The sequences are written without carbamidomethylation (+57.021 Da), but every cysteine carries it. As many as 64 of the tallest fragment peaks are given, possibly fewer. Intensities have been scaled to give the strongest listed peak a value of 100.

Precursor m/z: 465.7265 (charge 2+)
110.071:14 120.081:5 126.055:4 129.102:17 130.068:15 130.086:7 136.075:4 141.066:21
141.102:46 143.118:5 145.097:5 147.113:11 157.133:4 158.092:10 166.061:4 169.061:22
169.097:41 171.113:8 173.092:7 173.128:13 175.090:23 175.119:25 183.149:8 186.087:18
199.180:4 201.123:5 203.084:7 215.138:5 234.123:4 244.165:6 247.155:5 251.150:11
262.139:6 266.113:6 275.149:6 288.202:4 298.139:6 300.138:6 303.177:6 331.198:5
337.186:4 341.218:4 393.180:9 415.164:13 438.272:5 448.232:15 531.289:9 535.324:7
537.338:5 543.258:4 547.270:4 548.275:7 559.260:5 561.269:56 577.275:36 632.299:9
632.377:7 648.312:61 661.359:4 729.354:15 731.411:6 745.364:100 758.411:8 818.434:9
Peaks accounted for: {"a2": 158.092, "b2-17": 169.061, "y1": 175.119, "b2": 186.087, "b3-17": 266.113, "y2": 288.202, "int. PAE": 298.139, "y3": 448.232, "y4-18": 559.260, "y4": 577.275, "y5": 648.312, "y6": 745.364}
Sequence: ANPAECLR, probability 0.99
Chemical formula: C37H63N13O13S; Theoretical neutral mass: 929.4389 Da; Precursor error: -0.5 ppm; Bond coverage: 6 of 7; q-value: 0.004; Residues whose order the peaks leave open: A1-N2

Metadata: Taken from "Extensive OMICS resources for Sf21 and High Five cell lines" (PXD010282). Species in the dataset: Spodoptera frugiperda and Trichoplusia ni. Digestion of the proteins employed trypsin. The software merged each recognised isotope cluster into one peak at charge 1.